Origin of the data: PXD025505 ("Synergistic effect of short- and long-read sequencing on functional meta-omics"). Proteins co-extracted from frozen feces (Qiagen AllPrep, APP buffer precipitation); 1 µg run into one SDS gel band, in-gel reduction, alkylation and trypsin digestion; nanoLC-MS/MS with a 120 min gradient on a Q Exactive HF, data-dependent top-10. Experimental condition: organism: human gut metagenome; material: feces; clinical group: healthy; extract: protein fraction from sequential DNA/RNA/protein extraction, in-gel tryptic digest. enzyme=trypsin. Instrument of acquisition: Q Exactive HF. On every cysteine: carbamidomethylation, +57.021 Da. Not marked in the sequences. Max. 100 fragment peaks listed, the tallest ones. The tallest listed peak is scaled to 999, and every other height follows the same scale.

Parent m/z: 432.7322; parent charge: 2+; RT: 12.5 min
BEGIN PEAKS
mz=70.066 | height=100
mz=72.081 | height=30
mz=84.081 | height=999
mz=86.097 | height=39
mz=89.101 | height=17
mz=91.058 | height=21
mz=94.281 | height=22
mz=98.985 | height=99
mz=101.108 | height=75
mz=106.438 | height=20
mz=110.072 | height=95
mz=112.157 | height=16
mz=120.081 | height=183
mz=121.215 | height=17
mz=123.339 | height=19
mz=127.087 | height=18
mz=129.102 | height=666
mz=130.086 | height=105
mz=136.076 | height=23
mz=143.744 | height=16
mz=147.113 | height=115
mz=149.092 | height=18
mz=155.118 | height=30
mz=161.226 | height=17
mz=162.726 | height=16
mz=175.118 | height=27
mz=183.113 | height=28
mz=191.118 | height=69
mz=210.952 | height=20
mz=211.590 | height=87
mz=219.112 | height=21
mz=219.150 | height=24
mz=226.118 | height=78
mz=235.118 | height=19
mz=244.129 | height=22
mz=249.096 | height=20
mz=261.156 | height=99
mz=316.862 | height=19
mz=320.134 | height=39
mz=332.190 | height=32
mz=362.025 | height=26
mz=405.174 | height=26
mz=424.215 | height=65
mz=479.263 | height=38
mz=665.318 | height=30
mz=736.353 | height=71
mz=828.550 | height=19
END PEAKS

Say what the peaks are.
* 84.08 = imm. K-NH3
* 101.11 = a1
* 120.08 = imm. F
* 129.10 = y1-H2O
* 130.09 = y1-NH3
* 147.11 = y1
* 183.11 = b2-NH3
* 244.13 = y2-NH3
* 261.16 = y2
* 332.19 = y3
* 405.17 = AADF internal
* 424.22 = p-NH3²⁺
* 479.26 = y4
* 665.32 = y6
* 736.35 = y7

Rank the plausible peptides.
* KAADFANK (confidence 99%)